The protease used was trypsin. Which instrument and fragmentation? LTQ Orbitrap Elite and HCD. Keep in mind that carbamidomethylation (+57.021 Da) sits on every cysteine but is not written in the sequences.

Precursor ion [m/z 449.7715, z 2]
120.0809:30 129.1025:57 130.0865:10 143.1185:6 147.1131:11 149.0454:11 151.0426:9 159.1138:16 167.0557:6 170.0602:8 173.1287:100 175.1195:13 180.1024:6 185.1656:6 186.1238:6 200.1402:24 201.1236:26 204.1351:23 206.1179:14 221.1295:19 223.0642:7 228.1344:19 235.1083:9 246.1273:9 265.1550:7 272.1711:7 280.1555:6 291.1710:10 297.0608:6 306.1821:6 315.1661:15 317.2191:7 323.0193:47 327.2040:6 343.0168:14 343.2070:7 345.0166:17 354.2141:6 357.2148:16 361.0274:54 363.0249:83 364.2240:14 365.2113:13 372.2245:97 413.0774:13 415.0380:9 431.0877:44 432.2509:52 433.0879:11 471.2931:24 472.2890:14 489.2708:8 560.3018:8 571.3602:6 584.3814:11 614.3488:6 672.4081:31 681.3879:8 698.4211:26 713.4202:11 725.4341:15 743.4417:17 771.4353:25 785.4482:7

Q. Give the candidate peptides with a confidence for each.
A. SLNLVPAGK
Confidence: confident, 99%
Alternatives: none in contention

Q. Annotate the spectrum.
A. y1 +K = 147.1131, y2 +G = 204.1351, y4 +PA = 372.2245, y5 +V = 471.2931, y6 +L = 584.3814, y7 +N = 698.4211, b2 +SL = 201.1236, b3 +N = 315.1661, y1-H2O = 129.1025, y1-NH3 = 130.0865, y2-H2O = 186.1238, y4-H2O = 354.2141, y7-NH3 = 681.3879, a2 = 173.1287, int(NLV) = 327.2040

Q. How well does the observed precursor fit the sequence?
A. The theoretical value, m/z 449.7715, yields a relative error of +0.1 ppm.

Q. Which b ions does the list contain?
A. b2 and b3.